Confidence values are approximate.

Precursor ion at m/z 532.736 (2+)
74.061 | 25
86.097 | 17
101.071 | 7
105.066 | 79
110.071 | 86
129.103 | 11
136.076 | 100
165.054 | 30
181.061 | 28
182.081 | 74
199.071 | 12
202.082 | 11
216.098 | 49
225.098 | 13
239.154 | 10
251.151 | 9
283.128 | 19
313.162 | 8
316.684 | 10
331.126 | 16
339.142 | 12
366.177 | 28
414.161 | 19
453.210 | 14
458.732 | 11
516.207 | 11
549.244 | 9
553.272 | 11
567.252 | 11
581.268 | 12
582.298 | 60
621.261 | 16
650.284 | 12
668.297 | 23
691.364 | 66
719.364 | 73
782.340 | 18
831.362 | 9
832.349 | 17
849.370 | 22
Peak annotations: Imm-Y (136.076); Imm-H (110.071); y1 (182.081); b2 (216.098); internal DIH (366.177); Imm-T (74.061); b6 (668.297); y7 (849.370); y2 (283.128); b7 (782.340); Imm-L/I (86.097); y7-NH3 (832.349); y5 (621.261); b3 (331.126); internal DIHS (453.210); internal HS (225.098); b2-NH3 (199.071); b6-H2O (650.284); b5 (581.268); internal HSN (339.142); internal SN (202.082); a5 (553.272); y7-H2O (831.362); internal IH (251.151); Imm-Q (101.071)
ID: SQDIHSNTY
ID confidence: 99%
Mods: none
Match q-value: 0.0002
Source protein: 60S ribosomal export protein NMD3 (NMD3, Q96D46)

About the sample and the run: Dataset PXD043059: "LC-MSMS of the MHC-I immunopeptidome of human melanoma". This one is from Homo sapiens. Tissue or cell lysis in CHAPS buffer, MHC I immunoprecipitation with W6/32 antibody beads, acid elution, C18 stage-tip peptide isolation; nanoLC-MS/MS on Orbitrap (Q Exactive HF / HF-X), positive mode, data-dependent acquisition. Experimental condition: extract: MHC class I immunoprecipitated peptides. Protease treatment was omitted before the peptides were measured.